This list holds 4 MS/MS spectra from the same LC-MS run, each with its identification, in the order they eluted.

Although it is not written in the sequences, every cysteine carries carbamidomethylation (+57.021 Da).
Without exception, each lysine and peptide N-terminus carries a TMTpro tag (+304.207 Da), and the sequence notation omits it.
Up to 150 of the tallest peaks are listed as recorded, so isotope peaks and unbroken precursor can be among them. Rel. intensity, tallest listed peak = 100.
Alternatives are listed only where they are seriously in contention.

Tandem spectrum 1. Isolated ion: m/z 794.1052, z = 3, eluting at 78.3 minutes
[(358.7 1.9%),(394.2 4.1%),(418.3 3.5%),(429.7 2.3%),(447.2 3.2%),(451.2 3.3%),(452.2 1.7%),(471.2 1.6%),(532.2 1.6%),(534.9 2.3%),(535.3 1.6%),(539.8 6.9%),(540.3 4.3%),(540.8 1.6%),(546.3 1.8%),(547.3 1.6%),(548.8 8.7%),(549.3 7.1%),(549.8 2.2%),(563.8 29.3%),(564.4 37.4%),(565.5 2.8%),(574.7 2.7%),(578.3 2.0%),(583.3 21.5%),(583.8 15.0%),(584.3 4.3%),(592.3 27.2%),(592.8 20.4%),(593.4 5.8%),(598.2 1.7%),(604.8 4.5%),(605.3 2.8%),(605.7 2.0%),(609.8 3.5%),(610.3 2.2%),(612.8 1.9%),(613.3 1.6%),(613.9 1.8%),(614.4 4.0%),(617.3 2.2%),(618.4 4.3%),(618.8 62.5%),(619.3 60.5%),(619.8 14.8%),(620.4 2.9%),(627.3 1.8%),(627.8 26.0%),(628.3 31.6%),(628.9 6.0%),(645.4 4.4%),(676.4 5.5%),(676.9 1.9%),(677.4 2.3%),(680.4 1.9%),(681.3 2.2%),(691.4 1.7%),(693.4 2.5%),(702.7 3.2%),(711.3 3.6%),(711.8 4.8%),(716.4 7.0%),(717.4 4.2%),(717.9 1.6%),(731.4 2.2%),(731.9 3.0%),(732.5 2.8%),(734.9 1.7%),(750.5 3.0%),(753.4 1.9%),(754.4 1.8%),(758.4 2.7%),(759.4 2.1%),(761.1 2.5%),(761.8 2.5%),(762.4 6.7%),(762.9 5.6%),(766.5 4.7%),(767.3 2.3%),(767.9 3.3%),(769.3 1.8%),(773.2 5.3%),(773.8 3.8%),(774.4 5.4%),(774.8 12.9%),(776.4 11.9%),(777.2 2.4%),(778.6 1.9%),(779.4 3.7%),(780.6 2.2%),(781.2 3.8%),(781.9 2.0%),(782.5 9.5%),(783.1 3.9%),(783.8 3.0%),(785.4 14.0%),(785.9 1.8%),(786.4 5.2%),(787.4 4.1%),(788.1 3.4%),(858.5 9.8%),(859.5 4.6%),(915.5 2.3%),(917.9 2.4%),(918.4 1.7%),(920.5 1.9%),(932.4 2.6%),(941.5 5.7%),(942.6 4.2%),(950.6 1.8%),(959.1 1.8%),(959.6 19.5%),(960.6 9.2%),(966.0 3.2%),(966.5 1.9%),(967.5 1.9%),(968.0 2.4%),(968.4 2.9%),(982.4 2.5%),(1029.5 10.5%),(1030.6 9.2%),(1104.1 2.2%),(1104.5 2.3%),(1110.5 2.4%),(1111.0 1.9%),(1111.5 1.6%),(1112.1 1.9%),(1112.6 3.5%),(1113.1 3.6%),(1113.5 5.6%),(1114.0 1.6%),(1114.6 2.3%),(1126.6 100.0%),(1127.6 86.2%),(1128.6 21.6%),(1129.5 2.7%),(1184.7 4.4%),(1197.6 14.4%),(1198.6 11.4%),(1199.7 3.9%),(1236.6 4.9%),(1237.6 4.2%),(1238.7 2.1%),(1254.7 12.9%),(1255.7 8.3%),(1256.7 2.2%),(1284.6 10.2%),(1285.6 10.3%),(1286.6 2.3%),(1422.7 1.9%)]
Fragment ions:
- 447.2: y_4
- 785.4: y_8
- 932.4: y_9
- 1029.5: y_10
- 1126.6: y_11
- 563.8: y_11++
- 1197.6: y_12
- 1284.6: y_13
- 711.3: y_14++
- 418.3: b_1
- 645.4: b_3
- 858.5: b_6
- 959.6: b_7
- 548.8: b_8++
- 592.3: b_9++
- 1254.7: b_10
- 628.3: b_10++
- 676.4: b_11++
- 941.5: b_7-H2O
- 618.8: b_10-H2O++
- 859.5: b_6 isotope
- 960.6: b_7 isotope
- 1127.6: y_11 isotope
- 1198.6: y_12 isotope
- 1255.7: b_10 isotope
- 1285.6: y_13 isotope
Matches:
1. INLAAATHSAPPFPAAVGSQR: 0.99
Elemental formula: C100[13C]7H171N29[15N]2O30; Matched intensity: 46%

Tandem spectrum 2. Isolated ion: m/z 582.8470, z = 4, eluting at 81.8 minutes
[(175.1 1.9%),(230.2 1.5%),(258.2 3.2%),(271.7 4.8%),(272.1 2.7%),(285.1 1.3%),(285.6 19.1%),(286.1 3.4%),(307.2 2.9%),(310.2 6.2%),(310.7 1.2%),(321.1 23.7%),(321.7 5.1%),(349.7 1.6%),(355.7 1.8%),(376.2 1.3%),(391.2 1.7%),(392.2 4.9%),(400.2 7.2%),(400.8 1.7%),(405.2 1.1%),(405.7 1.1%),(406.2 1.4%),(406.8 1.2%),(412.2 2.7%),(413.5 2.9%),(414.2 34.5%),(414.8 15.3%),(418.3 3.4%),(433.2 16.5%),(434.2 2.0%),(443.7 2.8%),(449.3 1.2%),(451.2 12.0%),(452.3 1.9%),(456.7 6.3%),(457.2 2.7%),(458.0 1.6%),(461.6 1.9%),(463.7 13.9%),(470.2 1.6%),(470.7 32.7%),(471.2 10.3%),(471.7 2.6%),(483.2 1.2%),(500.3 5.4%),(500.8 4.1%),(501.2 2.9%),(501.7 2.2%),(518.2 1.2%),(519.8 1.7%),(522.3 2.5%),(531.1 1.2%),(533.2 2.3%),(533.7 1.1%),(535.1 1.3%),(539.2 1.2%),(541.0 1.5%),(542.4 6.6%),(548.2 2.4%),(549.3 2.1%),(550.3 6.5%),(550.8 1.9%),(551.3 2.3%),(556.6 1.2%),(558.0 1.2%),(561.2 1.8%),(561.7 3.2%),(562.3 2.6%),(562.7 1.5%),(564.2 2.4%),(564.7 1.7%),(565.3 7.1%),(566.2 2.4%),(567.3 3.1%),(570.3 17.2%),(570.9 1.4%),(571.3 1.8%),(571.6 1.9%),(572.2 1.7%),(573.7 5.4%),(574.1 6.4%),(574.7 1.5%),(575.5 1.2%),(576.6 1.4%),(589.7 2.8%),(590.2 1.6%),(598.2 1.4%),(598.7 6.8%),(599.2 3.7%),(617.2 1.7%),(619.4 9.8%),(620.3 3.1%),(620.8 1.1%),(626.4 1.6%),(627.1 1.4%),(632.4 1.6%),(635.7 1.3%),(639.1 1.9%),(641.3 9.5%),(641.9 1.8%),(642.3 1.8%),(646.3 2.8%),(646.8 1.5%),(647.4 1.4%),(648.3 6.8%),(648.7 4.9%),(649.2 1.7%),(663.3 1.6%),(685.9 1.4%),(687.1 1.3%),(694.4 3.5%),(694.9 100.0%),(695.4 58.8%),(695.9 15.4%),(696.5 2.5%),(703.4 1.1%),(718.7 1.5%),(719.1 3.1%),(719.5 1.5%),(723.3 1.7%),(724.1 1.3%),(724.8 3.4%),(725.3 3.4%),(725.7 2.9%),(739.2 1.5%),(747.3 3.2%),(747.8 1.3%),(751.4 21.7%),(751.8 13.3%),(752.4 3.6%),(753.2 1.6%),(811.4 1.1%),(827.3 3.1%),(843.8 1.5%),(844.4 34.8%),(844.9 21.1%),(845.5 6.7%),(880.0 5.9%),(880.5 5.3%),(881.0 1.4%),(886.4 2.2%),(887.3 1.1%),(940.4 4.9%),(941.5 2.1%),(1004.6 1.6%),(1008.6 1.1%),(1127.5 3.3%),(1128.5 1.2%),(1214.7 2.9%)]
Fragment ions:
- 694.9: y_9++
- 463.7: y_9+++
- 751.4: y_10++
- 844.4: y_11++
- 880.0: y_12++
- 433.2: b_1
- 570.3: b_2
- 285.6: b_2++
- 641.3: b_3
- 321.1: b_3++
- 827.3: b_4
- 414.2: b_4++
- 940.4: b_5
- 470.7: b_5++
- 272.1: y_2-H2O
- 542.4: a_2
- 434.2: b_1 isotope
- 941.5: b_5 isotope
Matches:
1. QHAWLPLTIEIKDR: 0.99
Elemental formula: C95[13C]14H176N24[15N]4O27; Matched intensity: 43%

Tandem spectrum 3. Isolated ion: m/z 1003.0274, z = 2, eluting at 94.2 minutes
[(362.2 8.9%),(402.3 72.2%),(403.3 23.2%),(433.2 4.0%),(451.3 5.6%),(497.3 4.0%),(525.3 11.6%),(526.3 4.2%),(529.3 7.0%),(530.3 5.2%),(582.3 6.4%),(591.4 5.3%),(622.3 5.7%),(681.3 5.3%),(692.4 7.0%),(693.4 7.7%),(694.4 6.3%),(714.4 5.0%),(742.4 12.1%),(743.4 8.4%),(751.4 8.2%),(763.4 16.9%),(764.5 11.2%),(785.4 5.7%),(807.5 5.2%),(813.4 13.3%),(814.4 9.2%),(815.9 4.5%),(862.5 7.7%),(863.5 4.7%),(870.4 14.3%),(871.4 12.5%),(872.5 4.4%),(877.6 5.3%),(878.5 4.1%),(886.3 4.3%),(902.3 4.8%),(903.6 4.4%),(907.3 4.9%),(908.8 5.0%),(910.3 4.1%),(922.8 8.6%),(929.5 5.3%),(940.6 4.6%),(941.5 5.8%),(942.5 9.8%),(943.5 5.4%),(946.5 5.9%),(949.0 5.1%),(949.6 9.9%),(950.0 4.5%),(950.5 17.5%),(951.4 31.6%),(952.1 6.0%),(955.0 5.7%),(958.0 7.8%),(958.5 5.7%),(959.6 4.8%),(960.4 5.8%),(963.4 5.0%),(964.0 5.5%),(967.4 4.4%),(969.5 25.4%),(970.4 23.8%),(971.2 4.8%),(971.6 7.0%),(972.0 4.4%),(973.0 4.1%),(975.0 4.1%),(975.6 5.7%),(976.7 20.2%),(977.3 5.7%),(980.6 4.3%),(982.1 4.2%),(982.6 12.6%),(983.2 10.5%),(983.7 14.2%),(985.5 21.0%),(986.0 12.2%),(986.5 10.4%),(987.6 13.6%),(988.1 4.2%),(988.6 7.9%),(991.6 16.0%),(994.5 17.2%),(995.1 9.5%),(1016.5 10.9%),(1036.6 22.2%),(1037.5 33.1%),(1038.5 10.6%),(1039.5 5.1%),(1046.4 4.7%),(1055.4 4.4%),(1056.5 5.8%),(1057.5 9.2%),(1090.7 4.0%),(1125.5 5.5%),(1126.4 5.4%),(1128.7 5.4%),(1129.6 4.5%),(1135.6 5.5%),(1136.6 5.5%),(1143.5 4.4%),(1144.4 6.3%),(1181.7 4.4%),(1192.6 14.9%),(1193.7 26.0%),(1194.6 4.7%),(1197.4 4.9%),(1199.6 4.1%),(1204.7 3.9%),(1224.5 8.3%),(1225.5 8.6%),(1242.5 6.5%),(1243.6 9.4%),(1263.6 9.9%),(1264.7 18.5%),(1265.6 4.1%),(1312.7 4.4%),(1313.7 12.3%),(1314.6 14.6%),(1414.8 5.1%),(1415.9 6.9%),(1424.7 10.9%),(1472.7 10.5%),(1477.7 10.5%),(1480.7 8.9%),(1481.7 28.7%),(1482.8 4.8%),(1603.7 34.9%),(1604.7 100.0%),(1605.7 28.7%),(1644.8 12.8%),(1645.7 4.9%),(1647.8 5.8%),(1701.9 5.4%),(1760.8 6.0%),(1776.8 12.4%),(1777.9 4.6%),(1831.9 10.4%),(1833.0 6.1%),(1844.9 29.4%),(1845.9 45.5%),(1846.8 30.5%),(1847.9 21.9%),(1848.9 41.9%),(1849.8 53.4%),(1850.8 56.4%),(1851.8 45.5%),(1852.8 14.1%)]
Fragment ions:
- 529.3: y_5
- 692.4: y_6
- 763.4: y_7
- 862.5: y_8
- 949.6: y_9
- 1036.6: y_10
- 1135.6: y_11
- 1192.6: y_12
- 1263.6: y_13
- 1480.7: y_15
- 362.2: b_1
- 525.3: b_2
- 582.3: b_3
- 742.4: b_4
- 813.4: b_5
- 870.4: b_6
- 969.5: b_7
- 1056.5: b_8
- 1143.5: b_9
- 1242.5: b_10
- 1313.7: b_11
- 951.4: b_7-H2O
- 1125.5: b_9-H2O
- 1224.5: b_10-H2O
- 497.3: a_2
- 714.4: a_4
- 785.4: a_5
- 941.5: a_7
- 526.3: b_2 isotope
- 863.5: y_8 isotope
Matches:
1. GYGCAGVSSVAYGLLAR: 0.99
Elemental formula: C82[13C]7H142N22[15N]2O26S; Matched intensity: 17%

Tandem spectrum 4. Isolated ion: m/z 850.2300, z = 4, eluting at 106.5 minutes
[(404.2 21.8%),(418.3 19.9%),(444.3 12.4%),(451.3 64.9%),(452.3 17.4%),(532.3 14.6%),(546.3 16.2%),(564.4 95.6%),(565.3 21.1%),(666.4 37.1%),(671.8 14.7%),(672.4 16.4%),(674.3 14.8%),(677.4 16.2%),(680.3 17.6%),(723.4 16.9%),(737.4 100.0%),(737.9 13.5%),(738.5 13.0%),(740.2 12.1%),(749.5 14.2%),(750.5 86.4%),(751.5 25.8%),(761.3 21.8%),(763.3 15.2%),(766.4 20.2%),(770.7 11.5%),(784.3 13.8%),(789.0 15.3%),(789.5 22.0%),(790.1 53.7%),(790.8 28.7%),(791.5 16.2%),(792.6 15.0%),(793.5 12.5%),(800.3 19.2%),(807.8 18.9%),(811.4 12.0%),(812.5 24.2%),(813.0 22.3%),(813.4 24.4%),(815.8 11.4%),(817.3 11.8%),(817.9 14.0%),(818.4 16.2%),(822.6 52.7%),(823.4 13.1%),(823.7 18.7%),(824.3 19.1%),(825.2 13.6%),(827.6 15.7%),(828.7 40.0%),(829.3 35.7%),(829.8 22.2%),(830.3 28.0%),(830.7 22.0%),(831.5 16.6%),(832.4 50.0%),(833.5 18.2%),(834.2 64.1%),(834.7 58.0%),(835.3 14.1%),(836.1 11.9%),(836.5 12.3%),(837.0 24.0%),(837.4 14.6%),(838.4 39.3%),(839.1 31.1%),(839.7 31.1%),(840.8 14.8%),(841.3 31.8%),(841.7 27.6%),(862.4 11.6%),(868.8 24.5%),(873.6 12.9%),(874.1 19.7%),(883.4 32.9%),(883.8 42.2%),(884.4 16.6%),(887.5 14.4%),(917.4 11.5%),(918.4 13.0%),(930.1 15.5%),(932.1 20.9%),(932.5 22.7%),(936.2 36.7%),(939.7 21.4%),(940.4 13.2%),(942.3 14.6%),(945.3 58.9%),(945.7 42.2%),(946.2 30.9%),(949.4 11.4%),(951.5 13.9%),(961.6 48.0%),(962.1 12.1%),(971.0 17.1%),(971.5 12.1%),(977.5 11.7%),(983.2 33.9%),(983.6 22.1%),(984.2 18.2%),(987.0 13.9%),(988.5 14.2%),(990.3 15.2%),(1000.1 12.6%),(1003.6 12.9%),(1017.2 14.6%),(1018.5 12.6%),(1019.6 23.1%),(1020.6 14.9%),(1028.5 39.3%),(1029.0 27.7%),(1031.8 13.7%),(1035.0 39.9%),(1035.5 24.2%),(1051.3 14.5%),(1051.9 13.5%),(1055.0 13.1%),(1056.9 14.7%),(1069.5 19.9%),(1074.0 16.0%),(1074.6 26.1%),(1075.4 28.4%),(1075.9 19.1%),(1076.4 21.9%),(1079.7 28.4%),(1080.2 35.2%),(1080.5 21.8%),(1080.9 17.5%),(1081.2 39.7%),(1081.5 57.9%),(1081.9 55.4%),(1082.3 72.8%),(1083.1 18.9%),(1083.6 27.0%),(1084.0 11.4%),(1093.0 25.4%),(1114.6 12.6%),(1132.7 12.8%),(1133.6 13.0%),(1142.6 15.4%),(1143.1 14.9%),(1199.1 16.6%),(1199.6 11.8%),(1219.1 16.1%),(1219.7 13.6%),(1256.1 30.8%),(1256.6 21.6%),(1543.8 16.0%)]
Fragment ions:
- 451.3: y_1
- 564.4: y_2
- 750.5: y_3
- 887.5: y_4
- 1219.1: y_16++
- 418.3: b_1
- 674.3: b_3
- 761.3: b_4
- 862.4: b_5
- 961.6: b_6
- 1018.5: b_7
- 1132.7: b_8
- 1028.5: b_14++
- 1142.6: b_16++
- 1256.1: b_18++
- 883.8: b_19+++
- 546.3: b_2 or y_2-H2O
- 945.7: b_20+++ or y_10++
- 1114.6: y_6 or b_8-H2O
- 452.3: y_1 isotope
- 565.3: y_2 isotope
- 751.5: y_3 isotope
Matches:
1. IQQSTVGNTGAFKDEVLNHWLK: 0.99
Elemental formula: C135[13C]21H248N34[15N]6O43; Matched intensity: 19%

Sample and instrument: Material from Homo sapiens was analysed. Sample conditions: strain: Ramos; material: cells; extract: streptavidin enrichment of probe-labelled proteins (protein-directed ABPP); method: TMT multiplex, MS3, Orbitrap; multiplexed conditions: DMSO or competitors FWG-1A, FWG-1B, FWG-2A, FWG-2B (50 µM, 3 h) followed by alkyne probes FWG-3A, FWG-3B, FWG-4A, FWG-4B (10 µM, 1 h); fraction: 10. Proteolytic enzyme: trypsin. Ion dissociation was performed by CID. The fragment scans are low resolution (about ±0.5 m/z).